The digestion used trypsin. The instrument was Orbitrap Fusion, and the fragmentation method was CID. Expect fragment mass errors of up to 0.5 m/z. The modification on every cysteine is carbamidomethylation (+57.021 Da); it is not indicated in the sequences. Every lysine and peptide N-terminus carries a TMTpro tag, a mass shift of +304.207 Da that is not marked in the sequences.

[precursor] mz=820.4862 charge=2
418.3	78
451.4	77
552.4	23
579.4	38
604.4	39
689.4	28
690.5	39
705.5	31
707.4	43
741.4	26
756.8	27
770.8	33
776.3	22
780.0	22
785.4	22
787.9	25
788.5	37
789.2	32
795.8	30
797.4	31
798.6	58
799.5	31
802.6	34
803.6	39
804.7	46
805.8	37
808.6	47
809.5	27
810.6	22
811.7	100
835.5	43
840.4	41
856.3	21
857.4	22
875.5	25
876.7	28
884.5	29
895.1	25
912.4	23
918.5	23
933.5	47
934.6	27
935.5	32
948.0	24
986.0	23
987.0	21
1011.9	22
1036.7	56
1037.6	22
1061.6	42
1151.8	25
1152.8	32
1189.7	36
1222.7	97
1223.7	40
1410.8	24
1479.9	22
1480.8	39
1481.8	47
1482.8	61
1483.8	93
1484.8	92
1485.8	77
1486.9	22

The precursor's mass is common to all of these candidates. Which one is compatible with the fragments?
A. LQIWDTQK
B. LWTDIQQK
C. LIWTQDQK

The answer is B, LWTDIQQK.

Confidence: firm
Fragment matches:
b1: 418.3
y1: 451.4
y2: 579.4
b2: 604.4
y3-H2O: 689.4
b3: 705.5
y3: 707.4
precursor-H2O^2+: 811.7
y5-NH3: 918.5
b5: 933.5
b5 13C: 934.6
y5: 935.5
y6: 1036.7
y6 13C: 1037.6
b6: 1061.6
b7: 1189.7
y7: 1222.7
y7 13C: 1223.7